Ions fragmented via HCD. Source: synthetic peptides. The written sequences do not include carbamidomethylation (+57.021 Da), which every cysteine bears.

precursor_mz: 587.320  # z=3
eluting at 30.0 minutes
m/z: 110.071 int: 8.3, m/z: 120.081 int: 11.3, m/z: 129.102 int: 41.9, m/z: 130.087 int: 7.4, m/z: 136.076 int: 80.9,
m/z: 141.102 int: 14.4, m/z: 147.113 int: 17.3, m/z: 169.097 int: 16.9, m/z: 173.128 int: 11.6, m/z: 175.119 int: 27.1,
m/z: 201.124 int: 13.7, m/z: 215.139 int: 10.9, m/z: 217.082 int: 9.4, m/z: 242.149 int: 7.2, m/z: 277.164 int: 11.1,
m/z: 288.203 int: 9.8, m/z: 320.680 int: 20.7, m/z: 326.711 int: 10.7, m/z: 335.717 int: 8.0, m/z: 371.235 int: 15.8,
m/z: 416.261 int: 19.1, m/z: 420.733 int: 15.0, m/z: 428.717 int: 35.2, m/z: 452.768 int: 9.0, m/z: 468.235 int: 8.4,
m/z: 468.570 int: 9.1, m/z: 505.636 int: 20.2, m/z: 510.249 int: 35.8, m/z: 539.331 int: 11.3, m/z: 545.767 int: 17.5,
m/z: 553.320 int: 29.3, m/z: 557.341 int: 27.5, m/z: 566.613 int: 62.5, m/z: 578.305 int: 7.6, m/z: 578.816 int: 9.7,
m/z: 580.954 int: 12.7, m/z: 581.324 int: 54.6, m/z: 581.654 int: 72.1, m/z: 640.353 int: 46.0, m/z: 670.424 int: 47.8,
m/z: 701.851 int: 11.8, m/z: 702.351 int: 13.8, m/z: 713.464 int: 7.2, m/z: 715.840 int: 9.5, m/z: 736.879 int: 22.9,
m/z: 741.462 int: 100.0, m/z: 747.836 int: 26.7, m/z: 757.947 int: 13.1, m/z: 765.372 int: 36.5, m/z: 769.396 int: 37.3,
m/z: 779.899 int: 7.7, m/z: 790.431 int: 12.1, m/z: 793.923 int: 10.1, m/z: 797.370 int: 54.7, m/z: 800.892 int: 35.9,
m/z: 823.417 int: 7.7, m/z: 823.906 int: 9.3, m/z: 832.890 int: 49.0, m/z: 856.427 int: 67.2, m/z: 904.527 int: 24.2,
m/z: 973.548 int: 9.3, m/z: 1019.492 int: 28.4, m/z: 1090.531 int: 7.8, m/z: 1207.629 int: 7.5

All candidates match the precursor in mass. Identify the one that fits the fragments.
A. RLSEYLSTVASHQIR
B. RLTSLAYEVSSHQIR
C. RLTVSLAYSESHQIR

Candidate C: RLTVSLAYSESHQIR. Tally of matched b and y ions: 9 for A, 10 for B and 22 for C.

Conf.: firm
Explained peaks:
- 741.462: b7
- 136.076: Y immonium
- 856.427: y7
- 670.424: b6
- 640.353: y5
- 769.396: y6
- 510.249: y8++
- 428.717: y7++
- 553.320: y4
- 1019.492: y8
- 557.341: b5
- 175.119: y1
- 904.527: b8
- 736.879: b13++
- 320.680: y5++
- 416.261: y3
- 545.767: y9++
- 201.124: internal-TV
- 173.128: internal-TV-CO
- 539.331: b5-H2O
- 277.164: y4++
- 215.139: internal-LT
- 326.711: b6-H2O++
- 288.203: y2
- 217.082: internal-SE
- 973.548: b9-H2O
- 452.768: b8++
- 110.071: H immonium
- 335.717: b6++
- 1090.531: y9
- 1207.629: b11
- 242.149: internal-QI
- 713.464: a7